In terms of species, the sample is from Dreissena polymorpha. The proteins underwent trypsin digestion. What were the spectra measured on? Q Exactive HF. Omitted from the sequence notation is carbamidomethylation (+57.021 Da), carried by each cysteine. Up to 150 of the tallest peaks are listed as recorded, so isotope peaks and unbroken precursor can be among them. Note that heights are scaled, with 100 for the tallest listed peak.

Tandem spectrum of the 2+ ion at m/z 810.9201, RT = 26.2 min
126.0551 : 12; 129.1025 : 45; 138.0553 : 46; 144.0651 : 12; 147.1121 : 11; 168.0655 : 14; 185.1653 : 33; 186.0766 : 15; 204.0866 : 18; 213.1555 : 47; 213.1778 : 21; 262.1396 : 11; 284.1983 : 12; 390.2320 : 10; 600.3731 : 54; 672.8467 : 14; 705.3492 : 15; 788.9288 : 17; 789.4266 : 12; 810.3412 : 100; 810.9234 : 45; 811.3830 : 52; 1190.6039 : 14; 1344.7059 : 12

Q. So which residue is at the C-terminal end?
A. That is lysine (K).

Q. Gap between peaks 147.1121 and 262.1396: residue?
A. A gap of 115.0275 fits aspartate (D), residue mass 115.0269.

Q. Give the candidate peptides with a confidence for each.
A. VLAM(ox)DESMKPIKDK, 95%

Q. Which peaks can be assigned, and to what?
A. y1 (147.11) | y2 (262.14) | y3 (390.23) | y5 (600.37) | y10 (1190.60) | b2 (213.16) | b3 (284.20) | y1-H2O (129.10) | a2 (185.17)

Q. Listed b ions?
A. b2 and b3.

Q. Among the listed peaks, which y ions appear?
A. y1, y2, y3, y5 and y10.

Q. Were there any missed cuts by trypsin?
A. Total missed: 1 (after K12).

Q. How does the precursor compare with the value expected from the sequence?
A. Calculated m/z 810.9204 implies an error of -0.4 ppm.